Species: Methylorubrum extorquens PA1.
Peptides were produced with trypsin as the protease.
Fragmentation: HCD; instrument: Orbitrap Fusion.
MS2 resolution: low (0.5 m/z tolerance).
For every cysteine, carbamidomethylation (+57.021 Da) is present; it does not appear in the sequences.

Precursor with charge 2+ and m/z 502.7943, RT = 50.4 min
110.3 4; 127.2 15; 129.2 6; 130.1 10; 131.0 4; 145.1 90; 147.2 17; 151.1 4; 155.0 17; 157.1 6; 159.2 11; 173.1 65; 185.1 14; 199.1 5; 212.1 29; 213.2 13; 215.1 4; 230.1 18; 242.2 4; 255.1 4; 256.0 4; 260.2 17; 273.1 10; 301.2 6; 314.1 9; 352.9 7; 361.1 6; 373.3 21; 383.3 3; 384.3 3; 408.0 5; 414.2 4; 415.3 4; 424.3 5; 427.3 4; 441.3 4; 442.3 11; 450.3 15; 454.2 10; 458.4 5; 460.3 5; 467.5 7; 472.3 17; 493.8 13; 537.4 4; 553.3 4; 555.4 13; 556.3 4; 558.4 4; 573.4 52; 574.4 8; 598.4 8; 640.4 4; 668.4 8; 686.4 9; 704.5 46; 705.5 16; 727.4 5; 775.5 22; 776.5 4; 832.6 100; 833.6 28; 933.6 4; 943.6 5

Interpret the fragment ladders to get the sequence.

The neutral mass calculated from the precursor m/z 502.7943 and charge 2+ is 1003.574 Da.

y series, read from the C-terminus, beginning at water plus a proton (19.018):
y1 147.2: +128.2 = K/Q
y2 260.2: +113.0 = L/I
y3 373.3: +113.1 = L/I
y4 472.3: +99.0 = V
y5 573.4: +101.1 = T
y6 704.5: +131.1 = M
y7 775.5: +71.0 = A
y8 832.6: +57.1 = G
y9 933.6: +101.0 = T
Delta mass, final y ion to intact peptide (MH+): 71.0 = A

Start at 1.007 (a proton) and follow the b series from the N-terminus:
b2 173.1: +172.1 = a gap, perhaps A + T, or D + G
b3 230.1: +57.0 = G
b4 301.2: +71.1 = A

The match is the peptide ATGAMTVLLK. Its calculated mass is 1003.574 Da. These steps cannot tell L from I or K from Q.

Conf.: very strong, 99%
Marked peaks:
129.2 → y1-H2O
130.1 → y1-NH3
145.1 → a2
147.2 → y1
155.0 → b2-H2O
173.1 → b2
212.1 → b3-H2O
230.1 → b3
242.2 → y2-H2O
260.2 → y2
273.1 → a4
301.2 → b4
352.9 → y6++
373.3 → y3
414.2 → b5-H2O
467.5 → y9++
472.3 → y4
493.8 → prec-H2O++
555.4 → y5-H2O
573.4 → y5
574.4 → y5 isotope
686.4 → y6-H2O
704.5 → y6
705.5 → y6 isotope
727.4 → b8-H2O
775.5 → y7
776.5 → y7 isotope
832.6 → y8
833.6 → y8 isotope
933.6 → y9